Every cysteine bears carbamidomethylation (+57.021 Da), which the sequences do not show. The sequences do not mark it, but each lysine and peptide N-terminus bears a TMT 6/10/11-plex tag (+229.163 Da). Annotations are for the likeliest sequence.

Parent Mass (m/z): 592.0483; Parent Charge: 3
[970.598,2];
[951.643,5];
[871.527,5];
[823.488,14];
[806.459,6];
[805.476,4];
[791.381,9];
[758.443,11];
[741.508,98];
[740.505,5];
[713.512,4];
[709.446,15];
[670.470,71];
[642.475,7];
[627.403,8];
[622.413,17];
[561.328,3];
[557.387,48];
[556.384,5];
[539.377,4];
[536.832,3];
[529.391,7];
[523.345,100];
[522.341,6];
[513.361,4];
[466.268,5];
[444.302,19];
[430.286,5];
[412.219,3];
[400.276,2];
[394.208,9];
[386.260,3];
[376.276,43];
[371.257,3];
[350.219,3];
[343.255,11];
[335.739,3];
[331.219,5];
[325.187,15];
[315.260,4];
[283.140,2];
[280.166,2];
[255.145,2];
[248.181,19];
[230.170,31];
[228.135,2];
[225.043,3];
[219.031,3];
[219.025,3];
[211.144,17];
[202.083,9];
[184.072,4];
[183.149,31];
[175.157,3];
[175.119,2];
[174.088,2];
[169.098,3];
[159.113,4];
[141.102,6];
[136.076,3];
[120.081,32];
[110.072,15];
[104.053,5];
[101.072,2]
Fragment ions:
- 523.345: y2
- 741.508: b5
- 670.470: b4
- 557.387: b3
- 376.276: y1
- 120.081: imm. F
- 183.149: int(PL-CO)
- 230.170: tag ion
- 444.302: b2
- 211.144: int(PL)
- 622.413: y3
- 325.187: int(PLN)
- 709.446: y4
- 823.488: y5
- 343.255: b1
- 202.083: int(NS)
- 529.391: a3
- 642.475: a4
- 141.102: int(AP-CO)
- 806.459: y5-NH3
- 951.643: b7
- 315.260: a1
- 539.377: b3-H2O
- 805.476: y5-H2O
- 184.072: int(NS-H2O)
- 713.512: a5
- 412.219: int(PLNS)
- 169.098: int(AP)
- 228.135: int(LN)
- 174.088: int(NS-CO)
Likeliest peptide: LTLLAPLNSVFK (prob. 99%)
PTMs: only the fixed ones
Error: +3.4 ppm
Intensity explained: 79%
Protein: Transforming growth factor-beta-induced protein ig-h3 (TGFBI, Q15582)
Protein positions: 410-421
Taxon: Homo sapiens
Observed mass: 1773.123 Da
Residues the ladder does not order: P6-L7

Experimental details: Species of origin: Homo sapiens. Enzyme: trypsin. Fragmented by HCD.